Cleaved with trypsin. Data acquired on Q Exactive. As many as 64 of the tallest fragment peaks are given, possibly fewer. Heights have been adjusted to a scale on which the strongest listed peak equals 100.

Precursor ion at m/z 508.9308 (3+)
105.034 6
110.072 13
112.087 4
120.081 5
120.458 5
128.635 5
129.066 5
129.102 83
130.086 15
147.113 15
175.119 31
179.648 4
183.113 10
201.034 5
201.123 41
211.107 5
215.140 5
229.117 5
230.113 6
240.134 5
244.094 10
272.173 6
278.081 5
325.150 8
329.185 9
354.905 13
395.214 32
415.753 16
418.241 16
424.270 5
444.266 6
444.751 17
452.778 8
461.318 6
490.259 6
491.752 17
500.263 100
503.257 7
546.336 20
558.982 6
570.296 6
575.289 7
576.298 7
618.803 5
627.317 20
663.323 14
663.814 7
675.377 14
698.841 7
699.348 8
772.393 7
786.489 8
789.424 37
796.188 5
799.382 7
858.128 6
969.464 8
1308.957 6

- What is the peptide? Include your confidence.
  KAGEGLDQVHNSAAK (confident)

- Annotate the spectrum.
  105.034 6 ?
110.072 13 H immonium
112.087 4 ?
120.081 5 b(3)-18^2
120.458 5 ?
128.635 5 ?
129.066 5 ?
129.102 83 y(1)-18
130.086 15 y(1)-17
147.113 15 y(1)
175.119 31 ?
179.648 4 ?
183.113 10 b(2)-17
201.034 5 ?
201.123 41 y(2)-17
211.107 5 ?
215.140 5 ?
229.117 5 ?
230.113 6 internal SAA
240.134 5 b(3)-17
244.094 10 internal GEG
272.173 6 ?
278.081 5 ?
325.150 8 ?
329.185 9 ?
354.905 13 ?
395.214 32 ?
415.753 16 ?
418.241 16 ?
424.270 5 ?
444.266 6 ?
444.751 17 ?
452.778 8 ?
461.318 6 ?
490.259 6 y(5)
491.752 17 ?
500.263 100 ?
503.257 7 precursor-17^3
546.336 20 ?
558.982 6 ?
570.296 6 y(11)^2
575.289 7 b(11)^2
576.298 7 ?
618.803 5 b(12)^2
627.317 20 y(6)
663.323 14 y(13)^2
663.814 7 ?
675.377 14 ?
698.841 7 y(14)^2
699.348 8 y(14)^2 M+1
772.393 7 ?
786.489 8 ?
789.424 37 ?
796.188 5 ?
799.382 7 b(8)
858.128 6 ?
969.464 8 y(9)
1308.957 6 ?

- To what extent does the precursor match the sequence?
  Using the theoretical m/z of 508.9303, one obtains an error of +0.9 ppm.